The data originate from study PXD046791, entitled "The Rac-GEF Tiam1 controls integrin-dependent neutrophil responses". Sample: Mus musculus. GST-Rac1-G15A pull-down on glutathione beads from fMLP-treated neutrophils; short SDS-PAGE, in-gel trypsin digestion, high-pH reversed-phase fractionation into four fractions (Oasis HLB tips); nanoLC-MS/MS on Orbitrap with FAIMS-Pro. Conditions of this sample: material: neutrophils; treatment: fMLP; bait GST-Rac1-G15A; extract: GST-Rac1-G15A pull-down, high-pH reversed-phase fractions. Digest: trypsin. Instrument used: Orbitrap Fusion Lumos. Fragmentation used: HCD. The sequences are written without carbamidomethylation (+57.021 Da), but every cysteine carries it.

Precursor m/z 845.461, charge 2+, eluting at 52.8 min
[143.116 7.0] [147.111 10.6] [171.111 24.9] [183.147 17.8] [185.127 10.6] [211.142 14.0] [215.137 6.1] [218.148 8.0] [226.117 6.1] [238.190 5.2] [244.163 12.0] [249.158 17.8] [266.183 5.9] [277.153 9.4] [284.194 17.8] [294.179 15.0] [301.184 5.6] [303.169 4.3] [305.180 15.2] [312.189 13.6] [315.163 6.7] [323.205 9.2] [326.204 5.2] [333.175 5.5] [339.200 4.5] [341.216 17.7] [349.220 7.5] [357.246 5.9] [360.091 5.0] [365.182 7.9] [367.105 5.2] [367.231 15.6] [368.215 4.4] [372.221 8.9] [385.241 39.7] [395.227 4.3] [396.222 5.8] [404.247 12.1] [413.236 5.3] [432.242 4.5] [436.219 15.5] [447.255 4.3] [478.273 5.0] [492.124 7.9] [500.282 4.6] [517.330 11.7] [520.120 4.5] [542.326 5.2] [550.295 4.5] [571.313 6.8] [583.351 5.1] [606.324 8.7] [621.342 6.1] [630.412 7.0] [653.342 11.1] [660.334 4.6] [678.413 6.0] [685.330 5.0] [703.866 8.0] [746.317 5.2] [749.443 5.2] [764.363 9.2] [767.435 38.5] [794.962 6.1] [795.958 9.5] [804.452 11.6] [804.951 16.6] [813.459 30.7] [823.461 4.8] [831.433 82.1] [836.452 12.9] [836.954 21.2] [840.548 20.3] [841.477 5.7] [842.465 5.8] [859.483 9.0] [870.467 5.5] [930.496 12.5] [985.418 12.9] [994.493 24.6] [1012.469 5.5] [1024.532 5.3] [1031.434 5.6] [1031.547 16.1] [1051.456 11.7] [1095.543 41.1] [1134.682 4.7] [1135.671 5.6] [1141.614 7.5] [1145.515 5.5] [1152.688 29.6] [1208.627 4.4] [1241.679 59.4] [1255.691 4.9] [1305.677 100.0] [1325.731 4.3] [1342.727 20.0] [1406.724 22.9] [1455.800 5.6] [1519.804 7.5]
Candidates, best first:
1. [+42.0106]-KLTPITYPQGLAM[+15.9949]AK [probable, 85%]
Modifications: acetylation on the N-terminus and oxidation on M13
Chemical formula: C77H128N18O22S
Calculated mass: 1688.9171 Da
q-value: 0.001
From protein: Ras-related C3 botulinum toxin substrate 1 (Rac1, P63001)
Location: 133-147
Fragment annotation: 143.116 = a1; 147.111 = y1; 171.111 = b1; 183.147 = PI-CO internal; 185.127 = LA internal; 211.142 = PI internal; 215.137 = LT internal; 218.148 = y2; 226.117 = PQ internal; 266.183 = b2-H2O; 284.194 = b2; 294.179 = LTP-H2O internal; 301.184 = y3-CH4SO; 312.189 = LTP internal; 357.246 = a3; 365.182 = y3; 367.231 = b3-H2O; 368.215 = b3-NH3; 372.221 = y4-CH4SO; 385.241 = b3; 396.222 = PQGL internal; 413.236 = TPIT internal; 436.219 = y4; 542.326 = y6-CH4SO; 571.313 = b10²⁺; 606.324 = y6; 621.342 = y12-CH4SO²⁺; 653.342 = y12²⁺; 678.413 = b6-H2O; 703.866 = y13²⁺; 767.435 = y8-CH4SO; 813.459 = parent-CH4SO²⁺; 831.433 = y8; 836.452 = parent-H2O²⁺; 836.954 = parent-NH3²⁺; 841.477 = b7-H2O; 842.465 = b7-NH3; 859.483 = b7; 930.496 = y9-CH4SO; 994.493 = y9; 1031.547 = y10-CH4SO; 1095.543 = y10; 1141.614 = b10; 1208.627 = y11; 1241.679 = y12-CH4SO; 1305.677 = y12; 1325.731 = b12; 1342.727 = y13-CH4SO; 1406.724 = y13; 1455.800 = y14-CH4SO; 1519.804 = y14